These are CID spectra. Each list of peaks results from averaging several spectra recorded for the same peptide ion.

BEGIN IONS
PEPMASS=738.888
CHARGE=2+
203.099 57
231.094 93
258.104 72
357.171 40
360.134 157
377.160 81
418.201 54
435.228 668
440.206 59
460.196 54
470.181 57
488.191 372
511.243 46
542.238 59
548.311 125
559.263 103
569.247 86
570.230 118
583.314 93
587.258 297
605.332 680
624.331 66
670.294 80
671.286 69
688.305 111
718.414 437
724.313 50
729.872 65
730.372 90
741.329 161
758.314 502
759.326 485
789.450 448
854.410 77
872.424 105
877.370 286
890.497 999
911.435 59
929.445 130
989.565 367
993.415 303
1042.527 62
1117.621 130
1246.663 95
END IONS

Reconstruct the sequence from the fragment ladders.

The precursor at m/z 738.888, charge 2+, has a neutral mass of 1475.761 Da.

We read the y series from the C-terminus, starting from water plus a proton (19.018):
y 435.228: +416.210 = a gap that this step does not resolve
y 548.311: +113.083 = L/I
y 605.332: +57.021 = G
y 718.414: +113.082 = L/I
y 789.450: +71.036 = A
y 890.497: +101.047 = T
y 989.565: +99.068 = V
y 1117.621: +128.056 = Q
y 1246.663: +129.042 = E
Step from the final y ion to the whole peptide (MH+): 230.11 = a gap, perhaps E + T, or M + V

b series, read from the N-terminus, starting from a proton (1.007):
b2 231.094: +230.087 = a gap, perhaps E + T
b3 360.134: +129.040 = E
b4 488.191: +128.057 = Q
b5 587.258: +99.067 = V
b6 688.305: +101.047 = T
b8 872.424: +184.119 = a gap, perhaps A + L/I
b9 929.445: +57.021 = G
b10 1042.527: +113.082 = L/I
The whole peptide (MH+ - H2O) lies 416.23 above the last b ion, matching a gap that this step does not resolve

The steps fix <gap 230.087>EQVTALGL<gap 416.210>, where a mass stands for residues that they leave open. Read L as L or I.

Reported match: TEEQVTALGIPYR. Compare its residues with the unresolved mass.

Gap 230.087 -> TE (230.090)
Gap 416.210 -> PYR (416.217)
Its calculated mass is 1475.762 Da, and the precursor gives 1475.761.

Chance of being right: 99%
Peak labels: 203.10 is a2, 231.09 is b2, 258.10 is int. EQ, 357.17 is int. EQV, 360.13 is b3, 418.20 is y3-NH3, 435.23 is y3, 460.20 is a4, 470.18 is b4-H2O, 488.19 is b4, 548.31 is y4, 559.26 is a5, 569.25 is b5-H2O, 570.23 is b5-NH3, 587.26 is b5, 605.33 is y5, 670.29 is b6-H2O, 688.31 is b6, 718.41 is y6, 729.87 is precursor-H2O^2, 730.37 is precursor-H2O^2+i, 741.33 is b7-H2O, 789.45 is y7, 854.41 is b8-H2O, 872.42 is b8, 890.50 is y8, 911.44 is b9-H2O, 929.45 is b9, 989.57 is y9, 1042.53 is b10, 1117.62 is y10, 1246.66 is y11